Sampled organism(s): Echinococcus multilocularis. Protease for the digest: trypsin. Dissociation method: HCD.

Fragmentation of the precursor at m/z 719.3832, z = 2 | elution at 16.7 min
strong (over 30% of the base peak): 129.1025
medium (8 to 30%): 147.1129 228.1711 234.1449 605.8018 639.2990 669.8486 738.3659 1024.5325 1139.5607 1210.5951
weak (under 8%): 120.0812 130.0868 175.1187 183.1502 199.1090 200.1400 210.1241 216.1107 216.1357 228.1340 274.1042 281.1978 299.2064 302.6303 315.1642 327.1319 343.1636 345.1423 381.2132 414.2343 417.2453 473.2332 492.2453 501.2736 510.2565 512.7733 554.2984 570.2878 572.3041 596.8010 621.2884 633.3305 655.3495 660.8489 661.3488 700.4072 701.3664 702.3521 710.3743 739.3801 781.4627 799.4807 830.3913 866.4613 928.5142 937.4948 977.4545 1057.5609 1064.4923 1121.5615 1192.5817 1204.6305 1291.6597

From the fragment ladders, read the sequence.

Neutral mass 1436.752 Da (precursor m/z 719.3832, 2+).

Series: y; read from: C-terminus; start: water plus a proton (19.018):
y1 147.1129: +128.0951 = K
y2 234.1449: +87.0320 = S
y3 381.2132: +147.0683 = F
y4 510.2565: +129.0433 = E
y5 639.2990: +129.0425 = E
y6 738.3659: +99.0669 = V
y7 866.4613: +128.0954 = K
y8 937.4948: +71.0335 = A
y9 1024.5325: +87.0377 = S
y10 1139.5607: +115.0282 = D
y11 1210.5951: +71.0344 = A
Spacing between the final y ion and MH+: 227.16 = a gap that fits K + V (order open)

b series | from N-terminus | start H+ (1.007):
b2 228.1711: +227.1638 = a gap that fits K + V (order open)
b3 299.2064: +71.0353 = A
b4 414.2343: +115.0279 = D
b5 501.2736: +87.0393 = S
b6 572.3041: +71.0305 = A
b7 700.4072: +128.1031 = K
b9 928.5142: +228.1070 = a gap that fits D + L/I, or E + V, or M + P (order open)
b10 1057.5609: +129.0467 = E
b11 1204.6305: +147.0696 = F
b12 1291.6597: +87.0292 = S
Taking water and the last b ion from MH+ leaves 128.09 = K

These steps get as far as {227.1638}ADSAKVEEFSK, leaving the gaps open.

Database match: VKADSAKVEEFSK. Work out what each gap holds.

227.1638: VK, 227.163 by calculation
Total: 1436.751 Da calculated, 1436.752 Da from the precursor.

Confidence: 0.99
Matched peaks:
- 120.0812: imm. F
- 129.1025: y1-H2O
- 130.0868: y1-NH3
- 147.1129: y1
- 200.1400: int KA
- 216.1357: y2-H2O
- 228.1711: b2
- 234.1449: y2
- 274.1042: int ADS
- 281.1978: b3-H2O
- 299.2064: b3
- 315.1642: int KAD
- 345.1423: int ADSA
- 381.2132: y3
- 414.2343: b4
- 492.2453: y4-H2O
- 501.2736: b5
- 510.2565: y4
- 512.7733: y9++
- 554.2984: b6-H2O
- 570.2878: y10++
- 572.3041: b6
- 596.8010: y11-H2O++
- 605.8018: y11++
- 621.2884: y5-H2O
- 639.2990: y5
- 660.8489: y12-H2O++
- 661.3488: y12-H2O++ isotope
- 669.8486: y12++
- 700.4072: b7
- 710.3743: precursor-H2O++
- 738.3659: y6
- 781.4627: b8-H2O
- 866.4613: y7
- 928.5142: b9
- 937.4948: y8
- 1024.5325: y9
- 1057.5609: b10
- 1121.5615: y10-H2O
- 1139.5607: y10
- 1192.5817: y11-H2O
- 1204.6305: b11
- 1210.5951: y11
- 1291.6597: b12